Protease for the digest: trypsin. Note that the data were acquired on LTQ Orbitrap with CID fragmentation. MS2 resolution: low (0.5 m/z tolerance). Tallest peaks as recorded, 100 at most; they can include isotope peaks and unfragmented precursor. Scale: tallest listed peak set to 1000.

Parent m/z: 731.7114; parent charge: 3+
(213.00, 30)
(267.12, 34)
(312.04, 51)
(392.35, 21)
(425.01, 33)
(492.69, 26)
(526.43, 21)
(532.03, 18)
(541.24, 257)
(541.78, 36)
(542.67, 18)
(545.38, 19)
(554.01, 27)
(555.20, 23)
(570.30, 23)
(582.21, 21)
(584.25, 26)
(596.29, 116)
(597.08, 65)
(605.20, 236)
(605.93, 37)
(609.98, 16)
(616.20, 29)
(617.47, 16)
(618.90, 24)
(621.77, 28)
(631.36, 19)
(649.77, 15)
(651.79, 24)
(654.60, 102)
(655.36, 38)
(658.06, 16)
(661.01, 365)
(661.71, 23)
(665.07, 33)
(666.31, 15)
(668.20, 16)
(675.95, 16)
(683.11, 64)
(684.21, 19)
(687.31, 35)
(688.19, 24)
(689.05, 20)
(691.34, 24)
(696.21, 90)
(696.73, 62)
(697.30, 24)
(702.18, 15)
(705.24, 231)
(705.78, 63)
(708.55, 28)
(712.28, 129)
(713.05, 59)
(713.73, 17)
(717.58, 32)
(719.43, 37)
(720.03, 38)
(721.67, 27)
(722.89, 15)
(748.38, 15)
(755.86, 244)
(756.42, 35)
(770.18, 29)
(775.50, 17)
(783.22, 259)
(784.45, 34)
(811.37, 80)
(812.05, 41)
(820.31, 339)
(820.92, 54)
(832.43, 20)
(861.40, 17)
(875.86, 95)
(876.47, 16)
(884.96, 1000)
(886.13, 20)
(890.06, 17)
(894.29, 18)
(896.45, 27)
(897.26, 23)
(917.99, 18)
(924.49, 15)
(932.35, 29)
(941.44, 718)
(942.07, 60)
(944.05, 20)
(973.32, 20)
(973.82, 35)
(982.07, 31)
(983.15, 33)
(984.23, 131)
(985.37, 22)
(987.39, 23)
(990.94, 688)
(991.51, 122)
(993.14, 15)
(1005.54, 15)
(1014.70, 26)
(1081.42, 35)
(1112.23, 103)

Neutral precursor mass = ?
2192.112 Da, found by subtracting 1.00728 from the m/z and multiplying the difference by 3.

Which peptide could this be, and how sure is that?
{"LVVLEESDVQPHVERPEAF": 0.99}

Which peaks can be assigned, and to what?
b2 = 213.00; b3 = 312.04; b4 = 425.01; y9++ = 541.24; b5 = 554.01; b11-H2O++ or y10-H2O++ = 596.29; y10++ or b11++ = 605.20; y11++ = 654.60; y17+++ = 661.01; b6 = 683.11; b6 13C = 684.21; y12++ = 712.28; y13++ = 755.86; b7 = 770.18; y14++ = 820.31; y15-H2O++ = 875.86; y15++ = 884.96; y16++ = 941.44; y8 or b9 = 984.23; y17++ = 990.94; y9 = 1081.42; b10 = 1112.23

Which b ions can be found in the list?
b2, b3, b4, b5, b6, b7 and b10.

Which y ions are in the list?
y9, y11, y12, y13, y14, y15, y16 and y17.